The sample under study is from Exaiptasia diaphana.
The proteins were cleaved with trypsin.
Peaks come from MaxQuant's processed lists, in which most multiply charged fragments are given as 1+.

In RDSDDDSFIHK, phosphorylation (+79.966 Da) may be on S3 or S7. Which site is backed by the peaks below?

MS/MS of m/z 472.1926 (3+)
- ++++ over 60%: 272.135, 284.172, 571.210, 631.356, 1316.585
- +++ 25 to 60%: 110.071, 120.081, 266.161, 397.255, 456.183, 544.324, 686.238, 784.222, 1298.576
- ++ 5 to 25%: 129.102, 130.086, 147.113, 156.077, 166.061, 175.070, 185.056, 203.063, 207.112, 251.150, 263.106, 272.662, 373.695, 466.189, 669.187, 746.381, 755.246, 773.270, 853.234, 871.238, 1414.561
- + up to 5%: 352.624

It sits on S3: RDS[Phospho]DDDSFIHK. Judged by y5 at 631.356, b5 at 669.187 and b6 at 784.222, the fit is to S3 and not to S7.

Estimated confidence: 99%
Interpreted peaks:
147.113: y1
284.172: y2
397.255: y3
544.324: y4
272.662: y4^2+
631.356: y5
746.381: y6
373.695: y6^2+
272.135: b2
669.187: b5
784.222: b6
871.238: b7
129.102: y1-18
130.086: y1-17
266.161: y2-18
456.183: b4-98
571.210: b5-98
686.238: b6-98
773.270: b7-98
853.234: b7-18
466.189: precursor-18^3+
1414.561: precursor
251.150: int. IH
110.071: imm H
120.081: imm F